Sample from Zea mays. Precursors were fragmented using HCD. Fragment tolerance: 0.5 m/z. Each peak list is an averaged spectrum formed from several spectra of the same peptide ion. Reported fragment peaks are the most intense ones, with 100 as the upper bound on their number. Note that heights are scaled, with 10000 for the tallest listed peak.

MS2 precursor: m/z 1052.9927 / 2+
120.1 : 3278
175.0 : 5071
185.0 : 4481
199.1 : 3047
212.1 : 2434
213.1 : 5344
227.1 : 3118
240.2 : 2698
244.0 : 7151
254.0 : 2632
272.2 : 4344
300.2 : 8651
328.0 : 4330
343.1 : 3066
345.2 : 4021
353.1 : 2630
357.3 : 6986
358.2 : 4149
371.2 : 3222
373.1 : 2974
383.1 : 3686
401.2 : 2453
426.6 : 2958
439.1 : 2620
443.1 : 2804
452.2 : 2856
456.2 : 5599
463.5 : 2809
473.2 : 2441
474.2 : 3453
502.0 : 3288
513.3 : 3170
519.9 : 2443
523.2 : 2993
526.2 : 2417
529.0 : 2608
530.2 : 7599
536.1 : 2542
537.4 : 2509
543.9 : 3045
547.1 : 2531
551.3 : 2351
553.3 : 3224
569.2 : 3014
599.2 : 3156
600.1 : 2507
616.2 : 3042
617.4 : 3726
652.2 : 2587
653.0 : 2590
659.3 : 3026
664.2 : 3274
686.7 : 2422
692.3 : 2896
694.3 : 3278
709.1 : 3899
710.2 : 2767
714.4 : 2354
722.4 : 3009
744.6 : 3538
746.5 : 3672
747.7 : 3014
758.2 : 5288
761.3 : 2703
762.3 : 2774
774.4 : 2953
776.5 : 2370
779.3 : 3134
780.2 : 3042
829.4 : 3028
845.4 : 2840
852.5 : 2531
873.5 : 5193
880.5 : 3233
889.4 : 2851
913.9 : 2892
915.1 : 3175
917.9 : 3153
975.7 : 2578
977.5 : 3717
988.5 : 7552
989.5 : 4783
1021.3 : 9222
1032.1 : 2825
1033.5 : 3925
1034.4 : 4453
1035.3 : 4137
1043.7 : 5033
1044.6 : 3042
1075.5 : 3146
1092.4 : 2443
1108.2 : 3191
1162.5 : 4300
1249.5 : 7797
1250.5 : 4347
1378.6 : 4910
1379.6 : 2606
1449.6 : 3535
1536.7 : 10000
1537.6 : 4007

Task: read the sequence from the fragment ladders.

Precursor: m/z 1052.9927; charge: 2+; neutral mass: 2103.971 Da.

y series read C-terminus first; origin at water plus a proton (19.018):
y1 175.0: +156.0 = R
y3 383.1: +208.1 = a gap that may be A + H (this step gives no order)
y4 530.2: +147.1 = F
y5 659.3: +129.1 = E
y6 758.2: +98.9 = V
y7 873.5: +115.3 = D
y8 988.5: +115.0 = D
y9 1075.5: +87.0 = S
y10 1162.5: +87.0 = S
y11 1249.5: +87.0 = S
y12 1378.6: +129.1 = E
y13 1449.6: +71.0 = A
y14 1536.7: +87.1 = S
Remaining mass between the last y ion and MH+: 568.3 = a stretch of undetermined residues

b series, read from the N-terminus, starting from a proton (1.007):
b2 213.1: +212.1 = a gap that may be D + P, or L/I + V (this step gives no order)
b3 328.0: +114.9 = D
b4 456.2: +128.2 = K/Q
b5 569.2: +113.0 = L/I

What the steps support is [gap 212.1]D(K/Q)LSAESSSDDVEF[gap 208.1]R; they leave the rest open. L is written for L/I.

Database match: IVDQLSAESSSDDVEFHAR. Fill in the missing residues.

- IV: calculated 212.152, observed 212.1
- HA: calculated 208.096, observed 208.1
Calculated mass 2103.971 Da; observed 2103.971 Da.

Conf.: very high, 99%
Matched peaks: 1536.7 is y14+; 300.2 is a3+; 1249.5 is y11+; 530.2 is y4+; 988.5 is y8+; 456.2 is b4+; 213.1 is b2+; 758.2 is y6+; 873.5 is y7+; 175.0 is y1+; 1043.7 is parent-H2O++; 1378.6 is y12+; 989.5 is y8+ M+1; 185.0 is a2+; 1250.5 is y11+ M+1; 328.0 is b3+; 1162.5 is y10+; 1537.6 is y14+ M+1; 383.1 is y3+; 1449.6 is y13+; 120.1 is imm(F); 1075.5 is y9+; 659.3 is y5+; 569.2 is b5+; 889.4 is y16++; 439.1 is b4-NH3+; 1379.6 is y12+ M+1; 551.3 is b5-H2O+